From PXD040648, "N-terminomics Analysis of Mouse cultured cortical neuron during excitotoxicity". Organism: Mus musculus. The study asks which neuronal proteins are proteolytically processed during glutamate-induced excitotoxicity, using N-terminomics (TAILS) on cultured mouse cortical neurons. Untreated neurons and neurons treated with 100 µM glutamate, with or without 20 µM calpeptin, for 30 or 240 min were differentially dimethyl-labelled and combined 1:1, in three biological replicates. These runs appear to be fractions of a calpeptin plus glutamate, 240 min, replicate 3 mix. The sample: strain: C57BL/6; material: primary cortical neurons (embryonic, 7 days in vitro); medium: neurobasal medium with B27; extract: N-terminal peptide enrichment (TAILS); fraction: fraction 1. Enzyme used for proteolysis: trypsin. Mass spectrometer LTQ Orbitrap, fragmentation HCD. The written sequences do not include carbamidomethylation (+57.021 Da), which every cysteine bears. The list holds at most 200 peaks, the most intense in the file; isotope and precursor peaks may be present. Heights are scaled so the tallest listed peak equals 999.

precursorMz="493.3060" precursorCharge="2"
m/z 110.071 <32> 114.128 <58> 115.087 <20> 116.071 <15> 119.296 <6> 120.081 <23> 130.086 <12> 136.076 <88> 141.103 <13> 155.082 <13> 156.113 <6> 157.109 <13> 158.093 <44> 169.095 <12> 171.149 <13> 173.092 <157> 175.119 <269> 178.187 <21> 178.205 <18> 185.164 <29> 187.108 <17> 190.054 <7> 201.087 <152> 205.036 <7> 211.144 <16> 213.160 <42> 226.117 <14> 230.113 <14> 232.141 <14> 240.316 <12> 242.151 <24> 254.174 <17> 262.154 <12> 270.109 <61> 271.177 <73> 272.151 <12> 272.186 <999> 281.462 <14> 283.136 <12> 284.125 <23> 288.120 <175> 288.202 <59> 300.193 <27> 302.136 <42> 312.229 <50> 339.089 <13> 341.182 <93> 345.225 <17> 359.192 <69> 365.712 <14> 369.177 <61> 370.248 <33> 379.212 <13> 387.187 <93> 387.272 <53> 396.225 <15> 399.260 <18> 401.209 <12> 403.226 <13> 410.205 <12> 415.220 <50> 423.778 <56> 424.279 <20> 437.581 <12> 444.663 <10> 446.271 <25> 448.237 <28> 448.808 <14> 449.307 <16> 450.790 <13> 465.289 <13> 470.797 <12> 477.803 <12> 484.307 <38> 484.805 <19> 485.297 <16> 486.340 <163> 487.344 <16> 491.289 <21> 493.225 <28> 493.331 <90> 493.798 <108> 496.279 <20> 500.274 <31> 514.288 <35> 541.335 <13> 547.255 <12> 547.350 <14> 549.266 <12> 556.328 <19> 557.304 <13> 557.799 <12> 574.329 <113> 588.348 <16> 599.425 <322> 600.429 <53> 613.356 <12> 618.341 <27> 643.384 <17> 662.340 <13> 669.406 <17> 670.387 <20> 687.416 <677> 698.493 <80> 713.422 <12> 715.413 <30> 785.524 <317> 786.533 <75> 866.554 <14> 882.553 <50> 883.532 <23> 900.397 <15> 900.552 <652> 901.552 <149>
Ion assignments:
y1-H2O 157.109
y1-NH3 158.093
internal-SV-H2O 169.095
a2 173.092
y1 175.119
internal-VI-CO 185.164
internal-SV 187.108
b2 201.087
internal-VI 213.160
b3-H2O 270.109
y2-NH3 271.177
internal-DSV-H2O 284.125
b3 288.120
y2 288.202
internal-SVI 300.193
internal-DSV 302.136
internal-VIV 312.229
a4 359.192
b4-H2O 369.177
y3-NH3 370.248
b4 387.187
y3 387.272
internal-SVIV 399.260
internal-DSVI 415.220
y4 486.340
y4 iso1 487.344
b5 500.274
y5 599.425
y5 iso1 600.429
y6 698.493
y7 785.524
y7 iso1 786.533
y8-NH3 883.532
y8 900.552
y8 iso1 901.552
Proposed peptides:
#1 (+28.03)-GDSVIVVLR [90%]
Species: Mus musculus
Precursor neutral mass: 984.597 Da
Order not fixed by the main ion series: none